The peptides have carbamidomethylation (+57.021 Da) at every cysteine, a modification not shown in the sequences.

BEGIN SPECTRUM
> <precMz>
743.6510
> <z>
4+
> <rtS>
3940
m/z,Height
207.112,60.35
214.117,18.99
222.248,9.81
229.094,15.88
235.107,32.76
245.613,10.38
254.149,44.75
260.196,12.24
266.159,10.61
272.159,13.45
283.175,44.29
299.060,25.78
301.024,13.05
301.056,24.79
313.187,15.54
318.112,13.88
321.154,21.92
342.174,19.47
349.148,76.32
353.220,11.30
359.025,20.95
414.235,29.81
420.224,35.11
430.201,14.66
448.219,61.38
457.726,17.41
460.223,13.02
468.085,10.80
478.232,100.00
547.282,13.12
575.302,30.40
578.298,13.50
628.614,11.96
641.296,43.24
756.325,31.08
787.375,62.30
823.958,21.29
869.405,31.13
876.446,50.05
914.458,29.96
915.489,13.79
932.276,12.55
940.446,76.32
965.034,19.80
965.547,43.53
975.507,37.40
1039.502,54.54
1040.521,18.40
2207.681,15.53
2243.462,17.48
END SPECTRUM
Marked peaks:
y2	260.196
y5	575.302
y7	787.375
y8	915.489
y15 2+	823.958
y18 2+	965.034
b3	272.159
b3-H2O	254.149
Putative peptide: LSAMDLNNLAPGKPVTVVVHKPN(deam)GEEIK, 85%
PTMs: deamidation on N23
Elemental formula: C131H219N35O41S
Theoretical neutral mass: 2970.5848 Da
Protein's organism: Nitrospira moscoviensis
Order taken from the database: L1-A3, M4-A10, P11-K13, P14-H20, P22-N23, G24-E26, I27-K28

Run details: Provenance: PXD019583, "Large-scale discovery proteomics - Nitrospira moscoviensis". Organism: Nitrospira moscoviensis. Protein digestion was performed with trypsin. Which instrument? Q Exactive.